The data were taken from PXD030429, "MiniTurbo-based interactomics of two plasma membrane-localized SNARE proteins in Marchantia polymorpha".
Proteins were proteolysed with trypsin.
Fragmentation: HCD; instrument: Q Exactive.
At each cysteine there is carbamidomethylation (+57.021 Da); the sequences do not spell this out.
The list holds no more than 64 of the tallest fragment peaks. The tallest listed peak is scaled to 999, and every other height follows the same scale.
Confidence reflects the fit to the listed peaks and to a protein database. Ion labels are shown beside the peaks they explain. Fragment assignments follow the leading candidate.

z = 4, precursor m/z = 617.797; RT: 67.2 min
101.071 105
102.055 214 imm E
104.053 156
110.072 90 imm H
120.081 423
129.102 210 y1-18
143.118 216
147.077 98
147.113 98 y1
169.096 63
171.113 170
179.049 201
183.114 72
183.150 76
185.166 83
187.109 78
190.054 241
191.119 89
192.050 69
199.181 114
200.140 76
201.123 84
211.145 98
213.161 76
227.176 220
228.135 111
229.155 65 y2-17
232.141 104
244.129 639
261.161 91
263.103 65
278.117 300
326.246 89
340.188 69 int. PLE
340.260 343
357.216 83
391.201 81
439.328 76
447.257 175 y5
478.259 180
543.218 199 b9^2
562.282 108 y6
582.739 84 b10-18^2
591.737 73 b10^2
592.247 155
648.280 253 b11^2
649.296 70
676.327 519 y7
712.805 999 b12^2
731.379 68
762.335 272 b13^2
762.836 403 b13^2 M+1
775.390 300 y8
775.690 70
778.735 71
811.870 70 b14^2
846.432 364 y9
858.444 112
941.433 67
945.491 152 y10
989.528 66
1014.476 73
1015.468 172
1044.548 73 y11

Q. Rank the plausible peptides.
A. CWHGRGDESPLEVVAVNDSGGVK
Match confidence: confident

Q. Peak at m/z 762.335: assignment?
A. The ion observed at m/z 762.335 is b13^2. It represents the first 13 residues (CWHGRGDESPLEV), charge 2+.

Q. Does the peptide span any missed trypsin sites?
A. 1, C-terminal to R5.

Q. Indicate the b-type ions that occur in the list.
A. b9, b10, b11, b12, b13 and b14.

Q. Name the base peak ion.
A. m/z 712.805 = b12^2; the first 12 residues (CWHGRGDESPLE), charge 2+.